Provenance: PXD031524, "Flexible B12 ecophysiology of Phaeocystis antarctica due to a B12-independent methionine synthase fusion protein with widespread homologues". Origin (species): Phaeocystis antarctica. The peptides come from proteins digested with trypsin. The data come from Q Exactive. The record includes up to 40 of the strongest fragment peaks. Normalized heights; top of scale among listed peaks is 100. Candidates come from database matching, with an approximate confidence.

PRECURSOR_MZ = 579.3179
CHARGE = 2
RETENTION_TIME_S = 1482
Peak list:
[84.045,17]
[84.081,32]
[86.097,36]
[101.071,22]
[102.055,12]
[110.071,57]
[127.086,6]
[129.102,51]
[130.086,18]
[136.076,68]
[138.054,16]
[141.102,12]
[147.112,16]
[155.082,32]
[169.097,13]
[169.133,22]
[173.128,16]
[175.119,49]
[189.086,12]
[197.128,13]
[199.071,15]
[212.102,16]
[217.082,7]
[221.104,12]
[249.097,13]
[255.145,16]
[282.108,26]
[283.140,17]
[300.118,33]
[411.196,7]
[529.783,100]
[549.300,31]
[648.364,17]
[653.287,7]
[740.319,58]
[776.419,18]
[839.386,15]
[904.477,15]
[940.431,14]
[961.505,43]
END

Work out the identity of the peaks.
y11++ (529.783), y1+ (175.119), y10+ (961.505), y5+ (549.300), a2+ (169.133), Imm-Q (101.071), y7+ (776.419), y6+ (648.364), Imm-Q-NH3 (84.045), PGGA internal (283.140), PGG internal (212.102), y9+ (904.477), b2+ (197.128), PGGAQ internal (411.196)

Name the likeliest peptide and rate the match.
VPGGAQVTVSSR (very high)

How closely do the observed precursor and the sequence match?
From the calculated m/z, 579.3173, an error of +1.0 ppm follows.